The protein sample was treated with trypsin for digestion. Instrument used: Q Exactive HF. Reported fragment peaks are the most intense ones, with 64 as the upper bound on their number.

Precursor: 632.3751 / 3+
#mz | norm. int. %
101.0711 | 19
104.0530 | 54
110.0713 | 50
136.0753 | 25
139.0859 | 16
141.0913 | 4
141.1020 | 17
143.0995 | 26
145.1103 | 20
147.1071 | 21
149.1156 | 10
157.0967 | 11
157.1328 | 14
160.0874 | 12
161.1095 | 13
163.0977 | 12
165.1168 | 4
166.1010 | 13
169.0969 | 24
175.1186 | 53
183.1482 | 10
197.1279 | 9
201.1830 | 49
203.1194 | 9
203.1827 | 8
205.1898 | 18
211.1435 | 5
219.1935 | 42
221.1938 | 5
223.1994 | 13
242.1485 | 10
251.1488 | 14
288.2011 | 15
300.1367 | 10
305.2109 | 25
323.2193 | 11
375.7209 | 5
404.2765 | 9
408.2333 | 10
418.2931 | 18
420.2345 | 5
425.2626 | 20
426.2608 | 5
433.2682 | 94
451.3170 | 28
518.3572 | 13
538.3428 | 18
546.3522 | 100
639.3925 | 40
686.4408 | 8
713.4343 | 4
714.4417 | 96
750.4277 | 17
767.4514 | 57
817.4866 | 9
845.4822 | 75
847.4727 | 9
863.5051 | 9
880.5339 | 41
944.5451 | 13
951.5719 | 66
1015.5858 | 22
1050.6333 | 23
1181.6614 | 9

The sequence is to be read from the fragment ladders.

At charge 3+, a precursor m/z of 632.3751 gives a neutral mass of 1894.103 Da.

The y ions, taken from the C-terminus, build up from water plus a proton (19.018):
y1 175.1186: +156.1008 = R
y2 288.2011: +113.0825 = L/I
y3 425.2626: +137.0615 = H
y4 538.3428: +113.0802 = L/I
y5 639.3925: +101.0497 = T
y6 767.4514: +128.0589 = Q
y7 880.5339: +113.0825 = L/I
y8 951.5719: +71.0380 = A
y9 1050.6333: +99.0614 = V
y10 1181.6614: +131.0281 = M
Taking the last y ion from MH+ leaves 713.45 = unidentified residues

Series: b; read from: N-terminus; start: a proton (1.007):
b1 433.2682: +432.2609 = Q with the terminal +304.21
b2 546.3522: +113.0840 = L/I
b4 714.4417: +168.0895 = perhaps A + P (order unknown)
b5 845.4822: +131.0405 = M
b6 944.5451: +99.0629 = V
b7 1015.5858: +71.0407 = A

Together the steps give (+304.21)-QL{168.0895}MVALQTLHLR, with each open stretch written as its mass. Mass does not tell L from I, so L stands for either.

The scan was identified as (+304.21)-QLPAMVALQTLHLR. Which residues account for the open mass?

168.0895: PA, 168.090 by calculation
Peptide mass: 1894.113 Da (calculated).

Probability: 0.99
Identified fragments: 101.0711 immonium Q; 104.0530 immonium M; 110.0713 immonium H; 141.1020 int. PA-CO; 169.0969 int. PA; 175.1186 y1; 183.1482 int. LP-CO; 211.1435 int. LP; 242.1485 int. LQ; 251.1488 int. LH; 288.2011 y2; 300.1367 int. PAM; 305.2109 tag ion; 375.7209 y6-NH3^2; 408.2333 y3-NH3; 425.2626 y3; 433.2682 b1; 518.3572 a2; 538.3428 y4; 546.3522 b2; 639.3925 y5; 714.4417 b4; 750.4277 y6-NH3; 767.4514 y6; 817.4866 a5; 845.4822 b5; 863.5051 y7-NH3; 880.5339 y7; 944.5451 b6; 951.5719 y8; 1015.5858 b7; 1050.6333 y9; 1181.6614 y10